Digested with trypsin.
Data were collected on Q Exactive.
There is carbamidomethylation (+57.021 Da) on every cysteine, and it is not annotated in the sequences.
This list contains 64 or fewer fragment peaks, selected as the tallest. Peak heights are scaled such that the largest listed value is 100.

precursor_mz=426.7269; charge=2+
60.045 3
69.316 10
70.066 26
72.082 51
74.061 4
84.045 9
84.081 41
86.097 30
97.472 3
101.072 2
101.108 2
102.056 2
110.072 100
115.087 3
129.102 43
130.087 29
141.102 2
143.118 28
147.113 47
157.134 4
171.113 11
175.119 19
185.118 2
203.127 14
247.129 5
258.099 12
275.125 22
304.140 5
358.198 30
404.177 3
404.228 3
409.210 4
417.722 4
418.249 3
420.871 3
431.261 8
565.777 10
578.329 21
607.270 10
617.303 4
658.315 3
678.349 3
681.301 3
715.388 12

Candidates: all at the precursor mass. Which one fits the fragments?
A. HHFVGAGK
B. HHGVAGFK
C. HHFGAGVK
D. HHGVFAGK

C.

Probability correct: 95%
Fragment matches: 110.072 is imm. H, 72.082 is imm. V, 147.113 is y1, 129.102 is y1-H2O, 84.081 is imm. K-NH3, 358.198 is y7(2+), 130.087 is y1-NH3, 275.125 is b2, 578.329 is y6, 715.388 is y7, 607.270 is b6, 431.261 is y5, 247.129 is a2, 304.140 is b6(2+), 417.722 is parent-H2O(2+), 101.108 is imm. K